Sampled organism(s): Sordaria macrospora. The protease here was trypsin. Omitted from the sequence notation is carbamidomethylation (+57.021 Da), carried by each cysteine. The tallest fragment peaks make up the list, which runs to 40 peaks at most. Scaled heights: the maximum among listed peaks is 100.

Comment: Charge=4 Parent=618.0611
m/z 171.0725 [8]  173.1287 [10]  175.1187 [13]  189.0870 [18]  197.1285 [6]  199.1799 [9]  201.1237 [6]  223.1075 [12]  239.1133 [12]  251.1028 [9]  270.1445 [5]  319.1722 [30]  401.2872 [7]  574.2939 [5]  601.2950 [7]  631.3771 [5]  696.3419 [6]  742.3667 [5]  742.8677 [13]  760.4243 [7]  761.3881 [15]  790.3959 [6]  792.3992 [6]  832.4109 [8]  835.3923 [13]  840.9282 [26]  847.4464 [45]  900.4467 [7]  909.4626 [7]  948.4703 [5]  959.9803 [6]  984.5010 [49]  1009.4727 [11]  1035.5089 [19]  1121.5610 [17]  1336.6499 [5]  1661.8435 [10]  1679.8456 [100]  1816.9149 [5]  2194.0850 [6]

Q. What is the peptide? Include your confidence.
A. TSSYLTHPVFNTHHSETELLR - 99%

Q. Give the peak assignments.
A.
m/z 175.12: y1
m/z 189.09: b2
m/z 197.13: internal PV
m/z 223.11: internal SY-CO
m/z 239.11: internal TH
m/z 251.10: internal SY
m/z 401.29: y3
m/z 631.38: y5
m/z 696.34: internal PVFNTH
m/z 742.37: y12²⁺
m/z 760.42: y6
m/z 847.45: y7
m/z 900.45: y15-NH3²⁺
m/z 984.50: y8
m/z 1121.56: y9
m/z 1336.65: y11
m/z 1661.84: y14-H2O
m/z 1679.85: y14
m/z 1816.91: y15
m/z 2194.09: y18

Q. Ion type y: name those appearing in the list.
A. y1, y3, y5, y6, y7, y8, y9, y11, y12, y14, y15 and y18.

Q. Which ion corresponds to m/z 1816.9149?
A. At m/z 1816.9149 the ion is y15, which denotes the last 15 residues (HPVFNTHHSETELLR), charge 1+.